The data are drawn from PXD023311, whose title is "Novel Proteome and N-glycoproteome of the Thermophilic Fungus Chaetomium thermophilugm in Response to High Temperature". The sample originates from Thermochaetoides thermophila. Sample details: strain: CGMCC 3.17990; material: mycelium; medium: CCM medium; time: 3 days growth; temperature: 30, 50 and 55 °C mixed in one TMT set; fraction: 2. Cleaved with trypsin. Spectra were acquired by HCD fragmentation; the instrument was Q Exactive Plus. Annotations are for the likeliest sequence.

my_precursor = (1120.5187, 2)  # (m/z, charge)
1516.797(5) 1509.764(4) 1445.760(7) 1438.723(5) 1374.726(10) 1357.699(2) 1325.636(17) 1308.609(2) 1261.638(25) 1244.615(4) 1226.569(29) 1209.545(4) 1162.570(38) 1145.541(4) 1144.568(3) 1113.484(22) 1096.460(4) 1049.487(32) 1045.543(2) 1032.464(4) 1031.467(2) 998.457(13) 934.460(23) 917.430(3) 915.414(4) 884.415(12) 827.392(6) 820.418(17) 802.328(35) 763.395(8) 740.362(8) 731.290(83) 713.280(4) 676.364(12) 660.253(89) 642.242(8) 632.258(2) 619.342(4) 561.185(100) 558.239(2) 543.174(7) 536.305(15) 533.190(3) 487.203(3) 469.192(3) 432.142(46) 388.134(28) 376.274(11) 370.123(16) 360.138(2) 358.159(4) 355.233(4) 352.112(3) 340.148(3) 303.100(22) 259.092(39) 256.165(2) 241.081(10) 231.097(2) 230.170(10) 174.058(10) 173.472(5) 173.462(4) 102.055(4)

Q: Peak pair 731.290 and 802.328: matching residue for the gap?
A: The spacing comes out at 71.038. That corresponds to alanine (A), residue mass 71.037.

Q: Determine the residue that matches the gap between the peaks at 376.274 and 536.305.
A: The match is cysteine (C) with carbamidomethylation: gap 160.031, residue mass 160.031.

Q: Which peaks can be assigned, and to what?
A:
376.274	y1 +K[+229.1629]
536.305	y2 +C[+57.0215]
740.362	y4 +GM[+15.9949]
827.392	y5 +S
884.415	y6 +G
998.457	y7 +N
1113.484	y8 +D
1226.569	y9 +I
1325.636	y10 +V
1438.723	y11 +L
1509.764	y12 +A
174.058	b1 +[+42.0106]-M
303.100	b2 +E
432.142	b3 +E
561.185	b4 +E
660.253	b5 +V
731.290	b6 +A
802.328	b7 +A
915.414	b8 +L
619.342	y3-CH4SO
676.364	y4-CH4SO
763.395	y5-CH4SO
820.418	y6-CH4SO
934.460	y7-CH4SO
1049.487	y8-CH4SO
1096.460	y8-NH3
1162.570	y9-CH4SO
1209.545	y9-NH3
1261.638	y10-CH4SO
1308.609	y10-NH3
1374.726	y11-CH4SO
1445.760	y12-CH4SO
1516.797	y13-CH4SO
543.174	b4-H2O
642.242	b5-H2O
713.280	b6-H2O
533.190	a4
632.258	a5
231.097	internal EE-CO
241.081	internal EE-H2O
256.165	internal AAL
259.092	internal EE
340.148	internal EEV-H2O
355.233	internal VAAL
358.159	internal EEV
370.123	internal EEE-H2O
388.134	internal EEE
487.203	internal EEEV
102.055	imm. E
230.170	tag ion

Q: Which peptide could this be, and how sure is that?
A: [+42.0106]-MEEEVAALVIDNGSGM[+15.9949]C[+57.0215]K[+229.1629]
ID confidence: 99%

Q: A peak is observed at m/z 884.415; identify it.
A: m/z 884.415 = y6; the last 6 residues (GSGMCK), charge 1+.

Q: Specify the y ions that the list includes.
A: y1, y2, y4, y5, y6, y7, y8, y9, y10, y11 and y12.

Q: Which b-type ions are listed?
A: b1, b2, b3, b4, b5, b6, b7 and b8.